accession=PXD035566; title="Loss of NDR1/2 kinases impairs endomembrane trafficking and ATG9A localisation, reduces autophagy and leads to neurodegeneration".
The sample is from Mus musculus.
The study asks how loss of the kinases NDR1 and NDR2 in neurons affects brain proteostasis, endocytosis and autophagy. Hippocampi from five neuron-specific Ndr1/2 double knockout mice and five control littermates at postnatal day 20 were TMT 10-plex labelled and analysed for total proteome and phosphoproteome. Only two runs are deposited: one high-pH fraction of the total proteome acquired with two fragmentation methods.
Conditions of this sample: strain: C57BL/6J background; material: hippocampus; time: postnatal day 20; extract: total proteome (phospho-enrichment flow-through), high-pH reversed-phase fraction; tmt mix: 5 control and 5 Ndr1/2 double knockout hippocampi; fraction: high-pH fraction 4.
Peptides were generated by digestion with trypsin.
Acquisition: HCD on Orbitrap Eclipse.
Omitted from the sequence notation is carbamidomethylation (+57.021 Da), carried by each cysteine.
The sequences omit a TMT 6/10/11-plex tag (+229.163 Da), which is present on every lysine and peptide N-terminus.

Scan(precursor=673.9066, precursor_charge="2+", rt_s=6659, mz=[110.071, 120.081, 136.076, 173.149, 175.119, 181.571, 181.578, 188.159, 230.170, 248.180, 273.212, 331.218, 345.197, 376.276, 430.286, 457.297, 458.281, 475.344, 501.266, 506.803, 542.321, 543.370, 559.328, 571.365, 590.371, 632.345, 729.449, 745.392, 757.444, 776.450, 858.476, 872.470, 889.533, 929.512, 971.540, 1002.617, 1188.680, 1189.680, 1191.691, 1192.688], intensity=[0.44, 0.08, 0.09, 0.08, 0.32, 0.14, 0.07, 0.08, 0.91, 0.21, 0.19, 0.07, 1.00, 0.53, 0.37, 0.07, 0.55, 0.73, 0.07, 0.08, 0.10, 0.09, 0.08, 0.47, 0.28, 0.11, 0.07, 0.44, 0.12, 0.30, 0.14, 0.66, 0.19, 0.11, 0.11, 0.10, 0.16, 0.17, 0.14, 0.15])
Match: DILWDVK (99%)
Elemental formula: C58[13C]8H105N11[15N]2O16; Monoisotopic mass: 1345.8011 Da; Precursor error: -1.8 ppm; Intensity explained: 64%; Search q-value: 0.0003; Protein's organism: Mus musculus; Residues the ladder does not order: none
Assigned peaks: 376.276 y1 | 475.344 y2 | 590.371 y3 | 776.450 y4 | 889.533 y5 | 1002.617 y6 | 345.197 b1 | 458.281 b2 | 571.365 b3 | 757.444 b4 | 872.470 b5 | 971.540 b6 | 430.286 a2 | 543.370 a3 | 729.449 a4 | 230.170 tag ion